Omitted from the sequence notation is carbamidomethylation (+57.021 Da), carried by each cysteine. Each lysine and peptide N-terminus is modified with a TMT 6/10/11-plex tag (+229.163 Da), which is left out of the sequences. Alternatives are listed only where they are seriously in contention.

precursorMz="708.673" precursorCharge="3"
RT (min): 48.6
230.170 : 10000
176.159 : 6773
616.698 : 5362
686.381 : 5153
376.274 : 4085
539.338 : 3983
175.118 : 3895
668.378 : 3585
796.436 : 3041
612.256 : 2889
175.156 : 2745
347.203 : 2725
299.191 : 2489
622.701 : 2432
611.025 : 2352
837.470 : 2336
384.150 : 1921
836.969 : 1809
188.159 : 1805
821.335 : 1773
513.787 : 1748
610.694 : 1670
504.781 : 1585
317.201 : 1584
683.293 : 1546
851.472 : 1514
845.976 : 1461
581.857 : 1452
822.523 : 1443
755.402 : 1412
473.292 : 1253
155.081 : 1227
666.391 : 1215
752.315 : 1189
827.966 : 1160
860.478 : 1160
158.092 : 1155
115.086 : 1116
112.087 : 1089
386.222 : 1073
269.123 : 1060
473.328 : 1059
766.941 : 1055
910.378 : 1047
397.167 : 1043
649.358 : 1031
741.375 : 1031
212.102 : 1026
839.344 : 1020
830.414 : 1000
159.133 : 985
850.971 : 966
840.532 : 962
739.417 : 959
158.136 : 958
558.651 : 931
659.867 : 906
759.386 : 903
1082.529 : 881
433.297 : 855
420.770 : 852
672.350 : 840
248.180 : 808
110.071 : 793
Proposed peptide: S(ph)PKS(ph)PRS(ph)PLEATR (0.95)
PTMs: phosphorylation on S1, phosphorylation on S4 and phosphorylation on S7; Monoisotopic mass: 2122.9984 Da; Share of listed intensity explained: 24%; Backbone bonds with an ion: 5 of 12
Interpreted peaks: 230.170 cleaved tag | 686.381 y6 | 175.118 y1 | 347.203 y3 | 504.781 y9-H3PO4 2+ | 851.472 b3 | 755.402 y7-H3PO4 | 158.092 y1-NH3 | 112.087 imm. R-NH3 | 397.167 b1

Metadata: Origin (species): Homo sapiens. The sample: material: biliary tract cancer cells; strain: KKU-055; time: 30 min; extract: Fe(III)-IMAC phosphopeptide enrichment. Digestion enzyme: trypsin. The experiment used Q Exactive as its mass spectrometer.